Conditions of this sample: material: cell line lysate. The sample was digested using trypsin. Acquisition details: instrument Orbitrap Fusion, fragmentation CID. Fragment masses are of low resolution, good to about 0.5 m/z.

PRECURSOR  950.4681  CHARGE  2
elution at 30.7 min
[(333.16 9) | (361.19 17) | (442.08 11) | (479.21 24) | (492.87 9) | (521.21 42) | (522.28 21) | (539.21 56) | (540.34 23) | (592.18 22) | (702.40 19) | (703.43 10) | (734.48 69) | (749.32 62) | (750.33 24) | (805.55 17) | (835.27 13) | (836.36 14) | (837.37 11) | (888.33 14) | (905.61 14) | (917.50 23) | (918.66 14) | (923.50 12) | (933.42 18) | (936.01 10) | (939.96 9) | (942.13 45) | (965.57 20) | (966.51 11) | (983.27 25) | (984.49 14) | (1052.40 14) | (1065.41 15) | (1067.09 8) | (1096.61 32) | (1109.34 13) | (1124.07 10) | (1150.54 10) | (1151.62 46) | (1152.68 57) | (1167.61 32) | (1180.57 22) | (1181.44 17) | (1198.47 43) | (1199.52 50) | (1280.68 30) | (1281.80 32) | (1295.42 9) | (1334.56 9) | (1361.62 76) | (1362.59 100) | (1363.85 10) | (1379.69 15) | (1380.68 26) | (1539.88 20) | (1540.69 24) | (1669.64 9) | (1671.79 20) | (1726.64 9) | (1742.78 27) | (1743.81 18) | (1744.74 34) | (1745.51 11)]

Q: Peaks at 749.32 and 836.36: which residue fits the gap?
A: With a residue mass of 87.03, serine (S) matches the gap of 87.04.

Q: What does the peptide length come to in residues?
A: Residues: 14.

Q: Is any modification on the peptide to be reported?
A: Yes, as follows: a TMT 6/10/11-plex tag on the N-terminus and carbamidomethylation on C2.

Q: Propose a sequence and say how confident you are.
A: (+229.16)-MC(+57.02)VESFSQYPPLGR
ID confidence: secure, 99%

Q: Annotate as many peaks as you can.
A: 333.16 a(1) | 361.19 b(1) | 521.21 b(2) | 539.21 y(5) | 540.34 y(5) 13C | 592.18 a(3) | 702.40 y(6) | 703.43 y(6) 13C | 749.32 b(4) | 750.33 b(4) 13C | 836.36 b(5) | 917.50 y(8) | 918.66 y(8) 13C | 1052.40 b(7)-18 | 1151.62 y(10) | 1180.57 b(8)-18 | 1198.47 b(8) | 1280.68 y(11) | 1361.62 b(9) | 1379.69 y(12)

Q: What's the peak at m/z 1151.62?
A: m/z 1151.62 is y(10): the last 10 residues (SFSQYPPLGR), charge 1+.

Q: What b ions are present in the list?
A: b1, b2, b4, b5, b8 and b9.

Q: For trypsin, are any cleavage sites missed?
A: Missed sites: 0.